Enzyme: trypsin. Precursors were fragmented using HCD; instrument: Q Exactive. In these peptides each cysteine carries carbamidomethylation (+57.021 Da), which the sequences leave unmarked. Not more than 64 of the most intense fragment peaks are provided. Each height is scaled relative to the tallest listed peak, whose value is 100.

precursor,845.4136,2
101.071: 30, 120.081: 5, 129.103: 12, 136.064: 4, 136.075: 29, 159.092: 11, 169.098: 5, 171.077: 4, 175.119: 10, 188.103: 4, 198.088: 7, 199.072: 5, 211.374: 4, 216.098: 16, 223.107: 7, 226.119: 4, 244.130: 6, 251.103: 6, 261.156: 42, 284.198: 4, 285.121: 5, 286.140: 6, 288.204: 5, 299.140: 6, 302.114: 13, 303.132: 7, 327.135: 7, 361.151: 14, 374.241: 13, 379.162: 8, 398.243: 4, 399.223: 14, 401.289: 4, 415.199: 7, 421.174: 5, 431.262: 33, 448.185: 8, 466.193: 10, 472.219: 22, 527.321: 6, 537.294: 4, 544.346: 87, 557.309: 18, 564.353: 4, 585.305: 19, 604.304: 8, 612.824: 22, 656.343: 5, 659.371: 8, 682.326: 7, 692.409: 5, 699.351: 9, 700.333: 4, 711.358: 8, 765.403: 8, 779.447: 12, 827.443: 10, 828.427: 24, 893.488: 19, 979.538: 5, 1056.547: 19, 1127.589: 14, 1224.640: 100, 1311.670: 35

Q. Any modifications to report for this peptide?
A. None to report.

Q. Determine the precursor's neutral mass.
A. 1688.813 Da. Working: subtract the proton mass 1.00728 from the m/z, then multiply by 2.

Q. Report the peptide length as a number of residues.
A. 14 residues in total.

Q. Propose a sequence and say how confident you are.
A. YSQSPAYNSQYLLR, probability 0.99

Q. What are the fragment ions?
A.
m/z 101.071: immonium Q
m/z 136.075: immonium Y
m/z 169.098: internal PA
m/z 175.119: y1
m/z 188.103: internal SQ-CO
m/z 198.088: internal SQ-H2O
m/z 216.098: internal SQ
m/z 223.107: a2
m/z 251.103: b2
m/z 285.121: internal SQS-H2O
m/z 288.204: y2
m/z 303.132: internal SQS
m/z 361.151: b3-H2O
m/z 379.162: b3
m/z 401.289: y3
m/z 448.185: b4-H2O
m/z 466.193: b4
m/z 564.353: y4
m/z 604.304: y10-NH3(2+)
m/z 612.824: y10(2+)
m/z 656.343: y11(2+)
m/z 692.409: y5
m/z 711.358: y12-H2O(2+)
m/z 779.447: y6
m/z 893.488: y7
m/z 1056.547: y8
m/z 1127.589: y9
m/z 1224.640: y10
m/z 1311.670: y11

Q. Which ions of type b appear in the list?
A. b2, b3 and b4.

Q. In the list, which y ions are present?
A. y1, y2, y3, y4, y5, y6, y7, y8, y9, y10 and y11.

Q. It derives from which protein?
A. RANBP2-like and GRIP domain-containing protein 1 (RGPD1, P0DJD0, Homo sapiens), residues 862 to 875 (shared; other genes: 17).

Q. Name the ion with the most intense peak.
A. It is y10 at m/z 1224.640: the last 10 residues (PAYNSQYLLR), charge 1+.